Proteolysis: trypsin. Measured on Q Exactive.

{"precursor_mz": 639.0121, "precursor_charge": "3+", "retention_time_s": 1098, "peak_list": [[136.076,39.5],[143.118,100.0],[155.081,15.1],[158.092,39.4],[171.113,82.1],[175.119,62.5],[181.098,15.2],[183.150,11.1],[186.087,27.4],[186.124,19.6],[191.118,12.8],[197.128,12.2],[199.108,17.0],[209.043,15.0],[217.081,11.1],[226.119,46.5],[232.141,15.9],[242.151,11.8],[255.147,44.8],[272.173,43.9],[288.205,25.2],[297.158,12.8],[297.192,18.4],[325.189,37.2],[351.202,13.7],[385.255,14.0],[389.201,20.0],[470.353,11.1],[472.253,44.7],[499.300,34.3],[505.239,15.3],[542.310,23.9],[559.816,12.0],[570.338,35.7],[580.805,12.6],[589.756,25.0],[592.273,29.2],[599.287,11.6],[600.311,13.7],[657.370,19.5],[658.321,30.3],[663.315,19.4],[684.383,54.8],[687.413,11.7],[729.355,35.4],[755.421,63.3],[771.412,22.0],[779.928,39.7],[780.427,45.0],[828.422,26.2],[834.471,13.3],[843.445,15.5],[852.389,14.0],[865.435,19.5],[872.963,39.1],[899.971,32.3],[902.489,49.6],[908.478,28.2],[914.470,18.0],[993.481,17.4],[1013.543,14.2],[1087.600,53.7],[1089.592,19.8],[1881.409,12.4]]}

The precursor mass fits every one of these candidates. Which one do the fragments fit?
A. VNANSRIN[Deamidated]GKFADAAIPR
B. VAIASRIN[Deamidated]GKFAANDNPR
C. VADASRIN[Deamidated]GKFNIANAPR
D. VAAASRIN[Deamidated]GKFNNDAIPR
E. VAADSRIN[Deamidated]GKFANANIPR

Choice E, VAADSRIN[Deamidated]GKFANANIPR.

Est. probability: 98%
What each peak is:
y1: 175.119
y2: 272.173
y3: 385.255
y4: 499.300
y5: 570.338
y6: 684.383
y7: 755.421
y8: 902.489
y10: 1087.600
y14++: 779.928
y16++: 872.963
y17++: 908.478
b2: 171.113
b3: 242.151
b6: 600.311
b8: 828.422
b10: 1013.543
b11++: 580.805
y1-NH3: 158.092
y2-NH3: 255.147
y14-NH3++: 771.412
y17-NH3++: 899.971
a2: 143.118
AN internal: 186.087
GK internal: 186.124
NIP internal: 325.189
DSRI internal: 472.253
y14++ M+1: 780.427